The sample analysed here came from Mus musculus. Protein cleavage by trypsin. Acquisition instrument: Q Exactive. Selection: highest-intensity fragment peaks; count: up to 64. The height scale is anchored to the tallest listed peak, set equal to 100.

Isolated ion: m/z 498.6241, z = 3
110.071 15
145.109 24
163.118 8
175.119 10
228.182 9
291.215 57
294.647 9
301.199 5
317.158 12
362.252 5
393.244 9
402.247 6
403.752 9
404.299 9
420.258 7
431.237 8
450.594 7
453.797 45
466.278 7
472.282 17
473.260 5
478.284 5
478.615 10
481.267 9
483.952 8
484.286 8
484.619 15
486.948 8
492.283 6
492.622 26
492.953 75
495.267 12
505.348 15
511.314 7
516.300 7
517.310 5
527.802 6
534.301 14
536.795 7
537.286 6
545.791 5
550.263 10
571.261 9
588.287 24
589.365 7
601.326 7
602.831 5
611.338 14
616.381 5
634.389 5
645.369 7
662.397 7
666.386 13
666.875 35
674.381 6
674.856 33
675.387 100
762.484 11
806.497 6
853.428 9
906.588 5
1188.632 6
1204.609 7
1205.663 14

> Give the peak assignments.
291.215 = y1; 404.299 = y2; 505.348 = y3; 634.389 = y4; 906.588 = y5; 453.797 = y5++; 511.314 = y6++; 589.365 = y7++; 393.244 = y7+++; 317.158 = b2; 473.260 = b3; 588.287 = b4; 294.647 = b4++; 495.267 = b6++; 545.791 = b7++; 616.381 = y4-H2O; 571.261 = b4-NH3; 492.622 = precursor-H2O+++; 492.953 = precursor-NH3+++; 145.109 = tag ion

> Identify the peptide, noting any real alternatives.
(itraq4)-GDRDK(itraq4)ETLK(itraq4)
Confidence: 0.99
Not ruled out: none